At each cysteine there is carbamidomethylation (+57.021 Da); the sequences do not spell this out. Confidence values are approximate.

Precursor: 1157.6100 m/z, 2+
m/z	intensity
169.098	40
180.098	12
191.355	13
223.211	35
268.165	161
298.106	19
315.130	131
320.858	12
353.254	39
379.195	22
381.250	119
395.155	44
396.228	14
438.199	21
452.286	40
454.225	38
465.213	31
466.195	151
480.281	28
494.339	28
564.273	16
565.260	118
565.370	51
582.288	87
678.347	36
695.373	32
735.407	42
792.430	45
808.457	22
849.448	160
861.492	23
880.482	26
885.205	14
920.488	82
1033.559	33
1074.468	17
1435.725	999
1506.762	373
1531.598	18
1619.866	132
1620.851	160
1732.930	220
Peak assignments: PA internal = 169.10, PAV internal = 268.17, b3-NH3 = 298.11, b3 = 315.13, PAVI internal = 381.25, b4-NH3 = 395.16, b5-H2O = 465.21, b5-NH3 = 466.20, y4 = 480.28, b6-H2O = 564.27, b6-NH3 = 565.26, PAVILA internal = 565.37, b6 = 582.29, b7-NH3 = 678.35, b7 = 695.37, y7 = 735.41, y8 = 792.43, b8 = 808.46, y9 = 849.45, b9-H2O = 861.49, y10 = 920.49, y11 = 1033.56, y15 = 1435.73, y16 = 1506.76, y18 = 1732.93
Interpretation: QGEPAVILAPSSMLAGGPSAGYLK (90%)
Modified residues: none
Molecular formula: C103H168N26O32S
Calculated monoisotopic mass: 2313.2039 Da
Error: +0.7 ppm
Cleavages seen: 11 of 23
Species: Nitrososphaera viennensis
Residues whose order the peaks leave open: Q1-E3, P4-V6, P10-M13, P18-A20, G21-K24

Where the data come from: The origin of the sample is Nitrososphaera viennensis EN76. Recorded for this sample: strain: EN76; material: cells; treatment: copper limitation (TETA chelator); time: 13 days; extract: TRIzol protein extract. The protease used was trypsin. For these measurements the instrument was Q Exactive Plus. The peak lists were processed by MaxQuant, which moves fragments of known charge to their 1+ m/z.